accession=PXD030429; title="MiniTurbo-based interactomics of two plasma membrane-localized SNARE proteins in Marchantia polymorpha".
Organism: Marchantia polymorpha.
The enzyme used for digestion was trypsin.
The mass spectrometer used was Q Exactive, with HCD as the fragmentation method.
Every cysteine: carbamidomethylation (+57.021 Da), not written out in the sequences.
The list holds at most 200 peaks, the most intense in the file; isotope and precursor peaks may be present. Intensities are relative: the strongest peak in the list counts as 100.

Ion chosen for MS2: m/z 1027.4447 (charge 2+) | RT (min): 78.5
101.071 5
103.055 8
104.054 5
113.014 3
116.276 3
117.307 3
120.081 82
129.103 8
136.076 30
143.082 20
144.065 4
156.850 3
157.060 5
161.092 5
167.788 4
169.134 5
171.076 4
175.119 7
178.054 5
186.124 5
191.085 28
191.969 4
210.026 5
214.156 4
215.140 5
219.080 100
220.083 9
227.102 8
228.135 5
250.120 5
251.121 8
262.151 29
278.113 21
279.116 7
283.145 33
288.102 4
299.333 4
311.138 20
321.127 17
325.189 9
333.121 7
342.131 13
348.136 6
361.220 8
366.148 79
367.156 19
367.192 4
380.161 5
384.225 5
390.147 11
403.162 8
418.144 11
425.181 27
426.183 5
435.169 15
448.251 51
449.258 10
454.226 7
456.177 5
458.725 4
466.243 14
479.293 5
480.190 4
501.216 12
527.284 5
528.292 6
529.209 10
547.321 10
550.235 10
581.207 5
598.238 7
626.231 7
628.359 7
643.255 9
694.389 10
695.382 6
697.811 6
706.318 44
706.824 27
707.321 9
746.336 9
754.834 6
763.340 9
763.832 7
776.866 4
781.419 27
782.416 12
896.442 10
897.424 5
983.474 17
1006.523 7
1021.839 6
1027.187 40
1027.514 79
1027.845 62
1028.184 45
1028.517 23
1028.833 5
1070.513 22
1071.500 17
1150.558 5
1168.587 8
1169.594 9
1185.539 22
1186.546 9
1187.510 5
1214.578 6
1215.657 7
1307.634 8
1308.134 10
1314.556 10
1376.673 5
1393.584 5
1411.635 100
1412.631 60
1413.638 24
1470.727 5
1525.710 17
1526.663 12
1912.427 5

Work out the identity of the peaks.
104.054 [imm M], 120.081 [imm F], 136.076 [imm Y], 175.119 [y(1)], 191.085 [a(2)], 219.080 [b(2)], 220.083 [b(2) 13C], 227.102 [PE internal], 250.120 [YN-CO internal], 251.121 [MF-CO internal], 262.151 [y(2)], 278.113 [YN internal], 279.116 [MF internal], 283.145 [FY-CO internal], 311.138 [FY internal], 342.131 [PED internal], 348.136 [b(3)-H2O], 361.220 [y(3)], 366.148 [b(3)], 367.156 [b(3) 13C], 425.181 [FYN internal], 426.183 [FYN internal 13C], 448.251 [y(4)], 449.258 [y(4) 13C], 501.216 [a(4)], 529.209 [b(4)], 547.321 [y(5)], 626.231 [b(5)-NH3], 643.255 [b(5)], 694.389 [y(6)], 697.811 [y(13)-NH3++], 706.318 [y(13)++], 706.824 [y(13)++ 13C], 707.321 [y(13)++ 13C2], 754.834 [y(14)-NH3++], 763.340 [y(14)++], 781.419 [y(7)], 782.416 [y(7) 13C], 896.442 [y(8)], 983.474 [y(9)], 1070.513 [y(10)], 1185.539 [y(11)], 1186.546 [y(11) 13C], 1411.635 [y(13)], 1412.631 [y(13) 13C], 1413.638 [y(13) 13C2]

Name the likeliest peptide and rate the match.
SMFYNPEDSSDSFVSVSR
How sure: 99%
Next best: n/a

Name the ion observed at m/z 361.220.
The ion y(3) gives the peak at m/z 361.220; it corresponds to the last 3 residues (VSR), charge 1+.

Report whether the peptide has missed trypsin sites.
No.

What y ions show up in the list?
y1, y2, y3, y4, y5, y6, y7, y8, y9, y10, y11, y13 and y14.

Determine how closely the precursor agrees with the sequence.
Taking 1027.4440 as the calculated m/z, the error equals +0.7 ppm.